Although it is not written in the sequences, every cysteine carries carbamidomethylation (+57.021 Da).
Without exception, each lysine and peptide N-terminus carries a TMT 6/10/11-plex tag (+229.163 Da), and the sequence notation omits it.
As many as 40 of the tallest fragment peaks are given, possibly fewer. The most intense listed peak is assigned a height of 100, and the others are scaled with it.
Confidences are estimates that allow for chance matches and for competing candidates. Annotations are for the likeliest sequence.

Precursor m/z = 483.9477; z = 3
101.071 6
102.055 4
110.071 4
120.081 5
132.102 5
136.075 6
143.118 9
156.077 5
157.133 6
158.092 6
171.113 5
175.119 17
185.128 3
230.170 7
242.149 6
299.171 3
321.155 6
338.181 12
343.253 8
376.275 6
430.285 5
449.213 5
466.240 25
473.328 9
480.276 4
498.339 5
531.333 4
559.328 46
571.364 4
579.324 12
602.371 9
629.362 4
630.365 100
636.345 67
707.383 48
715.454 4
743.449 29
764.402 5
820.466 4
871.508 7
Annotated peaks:
175.119: y1 +R
338.181: y2 +Y
466.240: y3 +Q
579.324: y4 +L
636.345: y5 +G
707.383: y6 +A
820.466: y7 +L
343.253: b1 +L
430.285: b2 +S
559.328: b3 +E
630.365: b4 +A
743.449: b5 +L
871.508: b7 +AG
158.092: y1-NH3
321.155: y2-NH3
449.213: y3-NH3
531.333: a3
602.371: a4
715.454: a5
143.118: internal GL-CO
157.133: internal AL-CO
171.113: internal GL
185.128: internal AL
242.149: internal LQ
299.171: internal GLQ
101.071: imm(Q)
102.055: imm(E)
136.075: imm(Y)
230.170: whole tag
Likeliest peptide: LSEALAGLQYR (near certain, 99%)
Chemical formula: C62[13C]4H109N16[15N]O19; Calculated mass: 1448.8190 Da; Cleavages seen: 10 of 10; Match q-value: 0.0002; Protein: 2-amino-4-hydroxy-6-hydroxymethyldihydropteridine pyrophosphokinase (folK, A0ABX6NEB8); Location: 151-161; Organism: Oceanidesulfovibrio marinus

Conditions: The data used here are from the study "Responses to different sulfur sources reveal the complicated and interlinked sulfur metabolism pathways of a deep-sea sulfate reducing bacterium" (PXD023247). Biological source: Oceanidesulfovibrio marinus. Sample conditions: run type: fraction series; strain: CS1; material: cells. enzyme=trypsin. MS instrument: Q Exactive Plus | fragmentation: HCD.